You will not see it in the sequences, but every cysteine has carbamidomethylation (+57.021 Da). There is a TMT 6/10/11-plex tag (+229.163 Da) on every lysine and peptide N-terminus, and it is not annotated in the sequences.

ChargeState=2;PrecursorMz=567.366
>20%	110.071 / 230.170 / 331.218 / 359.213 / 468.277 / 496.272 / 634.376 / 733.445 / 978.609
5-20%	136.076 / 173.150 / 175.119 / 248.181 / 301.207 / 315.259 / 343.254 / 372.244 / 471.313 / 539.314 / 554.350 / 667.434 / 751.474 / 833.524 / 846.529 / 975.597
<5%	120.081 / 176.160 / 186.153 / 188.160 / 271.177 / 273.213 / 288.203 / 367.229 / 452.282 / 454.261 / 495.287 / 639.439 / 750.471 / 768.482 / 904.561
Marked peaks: 136.076 Imm-Y, 175.119 y1, 230.170 cleaved tag, 271.177 y2-NH3, 273.213 a1, 288.203 y2, 301.207 b1, 372.244 b2, 471.313 b3, 634.376 b4, 733.445 b5, 833.524 y7, 846.529 b6
Candidate: AAVYVLIR, probability 99%
Molecular formula: C51[13C]4H93N12[15N]O12; Calculated monoisotopic mass: 1132.7171 Da; Matched intensity: 29%; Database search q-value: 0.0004; Source protein: tRNA (guanine(6)-N(2))-methyltransferase THUMP3 (THUMPD3, Q9BV44); Taxon: Homo sapiens; Observed mass: 1132.717 Da; Residues the ladder does not order: none

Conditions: Sample source (organism): Homo sapiens. The proteins had been digested by trypsin. The peptides were measured on Q Exactive.